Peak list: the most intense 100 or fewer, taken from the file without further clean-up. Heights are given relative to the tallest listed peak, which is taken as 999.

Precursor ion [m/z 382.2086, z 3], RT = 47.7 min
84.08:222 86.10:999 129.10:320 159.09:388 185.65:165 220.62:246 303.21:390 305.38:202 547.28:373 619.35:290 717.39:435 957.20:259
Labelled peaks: 303.21: y2, 547.28: y4, 717.39: y6, 84.08: imm(K-NH3), 86.10: imm(L/I), 159.09: imm(W)
Proposed sequence: IQWAVDEKR
Match probability: 90%
PTMs: none | Monoisotopic mass: 1143.6037 Da | Precursor mass error: +0.3 ppm | Bonds covered: 3 of 8 | Protein match: DEAD-box ATP-dependent RNA helicase CshB (cshB, A0A0H2UPE7) | Organism: Streptococcus pneumoniae | Measured neutral mass: 1143.604 Da | Order not fixed by the main ion series: I1-W3, A4-V5, D6-E7, K8-R9

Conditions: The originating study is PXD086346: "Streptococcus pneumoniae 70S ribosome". The sample was taken from Streptococcus pneumoniae TIGR4. Sample details: strain: TIGR4; material: purified 70S ribosome; extract: in-gel trypsin digest, three gel slices. Digestion was done with trypsin. For these measurements the instrument was Q Exactive HF.